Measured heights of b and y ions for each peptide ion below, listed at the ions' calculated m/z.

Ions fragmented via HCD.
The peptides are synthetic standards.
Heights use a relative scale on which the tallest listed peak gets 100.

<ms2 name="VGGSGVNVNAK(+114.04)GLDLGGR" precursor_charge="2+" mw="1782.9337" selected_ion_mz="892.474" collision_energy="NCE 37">
<masses>157.097 175.119 214.119 232.140 289.162 301.151 358.172 402.246 457.241 517.273 571.283 630.357 670.352 687.378 929.516 1000.553 1097.570 1114.596 1213.665 1327.708 1426.776 1483.798</masses>
<heights>10.0 12.0 19.0 6.0 20.0 6.0 24.0 100.0 7.0 19.0 7.0 8.0 9.0 66.0 32.0 44.0 19.0 82.0 35.0 54.0 4.0 4.0</heights>
<ion>"b(2)" "y(1)" "b(3)" "y(2)" "y(3)" "b(4)" "b(5)" "y(4)" "b(6)" "y(5)" "b(7)" "y(6)" "b(8)" "y(7)" "y(8)" "y(9)" "b(11)" "y(10)" "y(11)" "y(12)" "y(13)" "y(14)"</ion>
</ms2>

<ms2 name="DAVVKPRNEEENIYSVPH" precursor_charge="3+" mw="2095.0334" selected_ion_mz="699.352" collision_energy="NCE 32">
<masses>156.077 187.071 253.130 286.140 352.198 385.208 439.230 569.796 602.293 634.318 691.339 715.377 747.881 792.376 829.420 856.424 872.929 905.958 922.463</masses>
<heights>38.0 18.0 100.0 37.0 2.0 8.0 3.0 2.0 6.0 5.0 21.0 1.0 11.0 9.0 4.0 7.0 5.0 6.0 2.0</heights>
<ion>"y(1)" "b(2)" "y(2)" "b(3)" "y(3)" "b(4)" "y(4)" "b(10)++" "y(5)" "b(11)++" "b(12)++" "y(6)" "b(13)++" "y(13)++" "y(7)" "y(14)++" "b(15)++" "y(15)++" "b(16)++"</ion>
</ms2>

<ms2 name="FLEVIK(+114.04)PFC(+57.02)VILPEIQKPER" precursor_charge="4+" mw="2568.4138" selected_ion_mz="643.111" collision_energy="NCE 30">
<masses>175.119 261.160 329.188 385.730 390.202 401.214 489.271 498.777 529.309 555.319 575.983 602.355 611.861 656.696 657.368 661.396 674.360 694.391 727.414 741.411 770.428 814.945 844.493 863.471 899.495 984.540 996.547 1088.614 1109.631 1222.715</masses>
<heights>7.0 62.0 4.0 3.0 31.0 18.0 12.0 93.0 9.0 38.0 17.0 5.0 18.0 31.0 27.0 16.0 7.0 16.0 9.0 18.0 20.0 8.0 8.0 100.0 9.0 21.0 100.0 7.0 20.0 9.0</heights>
<ion>"y(1)" "b(2)" "y(5)++" "y(6)++" "b(3)" "y(3)" "b(4)" "y(8)++" "y(4)" "y(9)++" "y(14)+++" "b(5)" "y(10)++" "y(15)+++" "y(5)" "y(11)++" "b(10)++" "y(16)+++" "y(17)+++" "y(12)++" "y(18)+++" "y(13)++" "b(6)" "y(14)++" "y(7)" "y(15)++" "y(8)" "b(8)" "y(9)" "y(10)"</ion>
</ms2>